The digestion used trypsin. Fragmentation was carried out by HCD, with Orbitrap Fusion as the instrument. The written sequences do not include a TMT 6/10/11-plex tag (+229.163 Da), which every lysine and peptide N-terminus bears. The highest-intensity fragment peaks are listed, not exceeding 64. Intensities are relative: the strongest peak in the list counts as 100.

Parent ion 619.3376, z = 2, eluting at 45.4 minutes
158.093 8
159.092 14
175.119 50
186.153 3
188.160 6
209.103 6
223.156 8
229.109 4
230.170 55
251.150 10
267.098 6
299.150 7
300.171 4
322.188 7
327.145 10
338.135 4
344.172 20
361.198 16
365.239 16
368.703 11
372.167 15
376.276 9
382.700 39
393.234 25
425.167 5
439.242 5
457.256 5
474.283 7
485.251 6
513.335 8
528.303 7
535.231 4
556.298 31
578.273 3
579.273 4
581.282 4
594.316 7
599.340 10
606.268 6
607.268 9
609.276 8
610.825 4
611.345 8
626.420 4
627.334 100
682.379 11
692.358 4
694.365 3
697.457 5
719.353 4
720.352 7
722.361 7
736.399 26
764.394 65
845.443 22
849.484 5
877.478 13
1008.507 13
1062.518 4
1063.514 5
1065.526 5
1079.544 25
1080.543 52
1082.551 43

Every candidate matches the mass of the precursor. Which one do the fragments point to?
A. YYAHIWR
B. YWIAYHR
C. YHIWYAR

Candidate A. Matches (b and y ions) = 13 for A, 3 for B and 3 for C.

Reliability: 99%
Peak assignments: 627.334 is b3, 764.394 is b4, 230.170 is tag ion, 175.119 is y1, 382.700 is b4²⁺, 556.298 is b2, 736.399 is a4, 393.234 is b1, 845.443 is y6, 344.172 is y2-NH3, 365.239 is a1, 361.198 is y2, 372.167 is int(YAH), 159.092 is imm W, 877.478 is b5, 682.379 is y5, 599.340 is a3, 251.150 is int(HI), 223.156 is int(HI-CO), 611.345 is y4, 158.093 is y1-NH3, 474.283 is y3, 528.303 is a2, 322.188 is int(AHI), 594.316 is y4-NH3, 209.103 is int(AH), 485.251 is int(YAHI), 457.256 is y3-NH3, 849.484 is a5, 439.242 is b5²⁺, 610.825 is p-NH3²⁺, 300.171 is int(IW)